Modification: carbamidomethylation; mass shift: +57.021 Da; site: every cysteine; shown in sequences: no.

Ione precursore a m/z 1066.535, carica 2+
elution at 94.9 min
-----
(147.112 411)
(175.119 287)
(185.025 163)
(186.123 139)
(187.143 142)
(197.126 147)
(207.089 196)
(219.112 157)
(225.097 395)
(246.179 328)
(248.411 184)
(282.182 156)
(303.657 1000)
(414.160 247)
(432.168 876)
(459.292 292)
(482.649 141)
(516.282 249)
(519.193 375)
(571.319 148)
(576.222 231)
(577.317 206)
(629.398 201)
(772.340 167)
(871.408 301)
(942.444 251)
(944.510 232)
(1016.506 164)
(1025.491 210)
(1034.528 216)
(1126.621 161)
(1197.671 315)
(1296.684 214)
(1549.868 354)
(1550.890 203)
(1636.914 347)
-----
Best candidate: YMHSGPVVAM[+15.9949]VWEGLNVVK
P(correct): 99%
Molecular formula: C97H150N24O26S2
Intensity explained: 47%
Backbone bonds with an ion: 11 of 18
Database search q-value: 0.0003
Precursor neutral mass: 2131.055 Da
Order not shown by the fragments: Y1-H3, P6-V7, M10-V11, W12-E13, G14-L15, N16-V17
Matched peaks: 432.168 b3, 147.112 y1, 519.193 b4, 1549.868 y15-CH4SO, 246.179 y2, 871.408 b8, 459.292 y4, 942.444 b9, 414.160 b3-H2O, 944.510 y8, 576.222 b5, 1034.528 precursor-CH4SO 2+, 629.398 y6, 772.340 b7, 1126.621 y10-CH4SO

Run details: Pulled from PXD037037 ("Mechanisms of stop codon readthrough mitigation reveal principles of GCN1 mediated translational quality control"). Organisms in this study: Caenorhabditis elegans and Homo sapiens. Enzyme: trypsin. The mass spectrometer used was Q Exactive HF, with HCD as the fragmentation method.